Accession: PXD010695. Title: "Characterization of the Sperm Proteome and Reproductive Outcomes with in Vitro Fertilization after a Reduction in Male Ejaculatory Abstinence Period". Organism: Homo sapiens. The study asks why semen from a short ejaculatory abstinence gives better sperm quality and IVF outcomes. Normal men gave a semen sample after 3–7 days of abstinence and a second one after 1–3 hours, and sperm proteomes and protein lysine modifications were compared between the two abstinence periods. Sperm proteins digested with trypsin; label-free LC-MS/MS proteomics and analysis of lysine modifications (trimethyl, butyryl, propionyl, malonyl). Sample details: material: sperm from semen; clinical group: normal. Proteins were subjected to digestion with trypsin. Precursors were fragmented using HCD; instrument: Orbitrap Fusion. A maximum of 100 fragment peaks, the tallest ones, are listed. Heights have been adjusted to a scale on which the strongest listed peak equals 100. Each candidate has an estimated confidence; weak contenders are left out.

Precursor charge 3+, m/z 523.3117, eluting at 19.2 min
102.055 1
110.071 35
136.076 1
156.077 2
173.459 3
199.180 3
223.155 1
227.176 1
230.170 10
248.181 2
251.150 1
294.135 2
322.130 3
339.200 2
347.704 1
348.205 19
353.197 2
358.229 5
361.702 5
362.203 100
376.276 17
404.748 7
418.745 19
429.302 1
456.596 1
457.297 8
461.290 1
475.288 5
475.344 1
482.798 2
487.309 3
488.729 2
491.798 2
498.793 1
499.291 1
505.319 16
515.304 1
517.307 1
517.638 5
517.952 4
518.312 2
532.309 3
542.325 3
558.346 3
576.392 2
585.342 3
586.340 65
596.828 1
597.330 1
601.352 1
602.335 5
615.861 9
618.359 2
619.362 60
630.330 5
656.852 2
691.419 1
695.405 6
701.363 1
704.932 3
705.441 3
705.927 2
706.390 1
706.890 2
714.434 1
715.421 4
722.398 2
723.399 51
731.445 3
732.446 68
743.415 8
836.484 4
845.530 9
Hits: {"(tmt)-QVEHILNEK(tmt)": 0.99}
Modifications: a TMT 6/10/11-plex tag on the N-terminus and a TMT 6/10/11-plex tag on K9
Chemical formula: C64[13C]8H120N16[15N]2O20
Calculated monoisotopic mass: 1566.9135 Da
Mass error: -0.2 ppm
Share of listed intensity explained: 82%
Protein match: cAMP-dependent protein kinase catalytic subunit gamma (PRKACG, P22612)
Residues: 85-93
Protein's organism: Homo sapiens
Observed mass: 1566.913 Da
Stretches of unproven order: none
Marked peaks: 376.276: y1; 505.319: y2; 619.362: y3; 732.446: y4; 845.530: y5; 491.798: y6++; 358.229: b1; 457.297: b2; 586.340: b3; 723.399: b4; 362.203: b4++; 836.484: b5; 418.745: b5++; 475.288: b6++; 532.309: b7++; 596.828: b8++; 487.309: y2-H2O; 601.352: y3-H2O; 602.335: y3-NH3; 714.434: y4-H2O; 715.421: y4-NH3; 353.197: b4-H2O++; 429.302: a2; 558.346: a3; 695.405: a4; 517.307: precursor-H2O+++; 517.638: precursor-NH3+++; 199.180: internal-IL-CO; 223.155: internal-HI-CO; 227.176: internal-IL; 251.150: internal-HI; 102.055: immonium E; 110.071: immonium H; 230.170: tag ion; 597.330: b8++ isotope